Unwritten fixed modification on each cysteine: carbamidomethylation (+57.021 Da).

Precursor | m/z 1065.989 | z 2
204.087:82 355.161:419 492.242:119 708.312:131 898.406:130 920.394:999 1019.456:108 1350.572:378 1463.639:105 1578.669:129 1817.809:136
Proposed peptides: {"VDVPAADLSDQ(+0.98)VPDTDSETR": "very likely"}
Modified residues: deamidation on Q11 | Elemental formula: C87H139N23O39 | Observed mass: 2129.963 Da | Residues whose order the peaks leave open: V1-V3, P4-A6, S9-Q11, P13-D14, T15-D16, S17-R20
Fragment ions: 492.24 is y4, 708.31 is y6, 920.39 is y8, 1019.46 is y9, 1350.57 is y12, 1463.64 is y13, 1578.67 is y14, 1817.81 is y17, 355.16 is internal PAAD

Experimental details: Proteolysis: trypsin. Mass spectrometer: Q Exactive Plus.